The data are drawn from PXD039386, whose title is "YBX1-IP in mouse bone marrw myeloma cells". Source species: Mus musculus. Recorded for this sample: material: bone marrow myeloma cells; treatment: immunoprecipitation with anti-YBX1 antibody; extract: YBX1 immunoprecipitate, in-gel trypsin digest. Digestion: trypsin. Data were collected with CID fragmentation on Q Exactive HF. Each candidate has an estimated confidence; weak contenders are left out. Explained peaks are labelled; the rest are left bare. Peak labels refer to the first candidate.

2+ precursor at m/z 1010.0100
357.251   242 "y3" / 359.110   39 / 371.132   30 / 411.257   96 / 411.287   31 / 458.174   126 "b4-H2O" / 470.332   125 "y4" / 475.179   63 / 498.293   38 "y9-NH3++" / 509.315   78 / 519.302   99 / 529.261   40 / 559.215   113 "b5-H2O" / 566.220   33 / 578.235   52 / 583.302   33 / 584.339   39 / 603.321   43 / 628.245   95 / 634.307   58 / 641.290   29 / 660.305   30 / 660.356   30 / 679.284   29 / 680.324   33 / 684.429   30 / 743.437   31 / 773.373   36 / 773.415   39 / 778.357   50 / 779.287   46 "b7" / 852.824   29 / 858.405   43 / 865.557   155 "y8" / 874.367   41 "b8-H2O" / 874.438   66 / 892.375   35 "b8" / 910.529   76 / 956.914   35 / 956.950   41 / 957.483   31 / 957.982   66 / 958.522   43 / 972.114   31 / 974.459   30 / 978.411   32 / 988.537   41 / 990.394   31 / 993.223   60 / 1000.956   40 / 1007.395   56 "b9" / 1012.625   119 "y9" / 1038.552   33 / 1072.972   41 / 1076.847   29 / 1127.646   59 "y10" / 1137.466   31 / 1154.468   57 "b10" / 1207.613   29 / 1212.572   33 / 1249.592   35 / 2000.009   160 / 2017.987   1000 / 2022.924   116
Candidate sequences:
  EC(+57.02)SVTSDLDFPAQVIPLK - probable, 90%
Modified residues: carbamidomethylation on C2; Monoisotopic mass: 2018.0030 Da; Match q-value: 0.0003; Organism: Mus musculus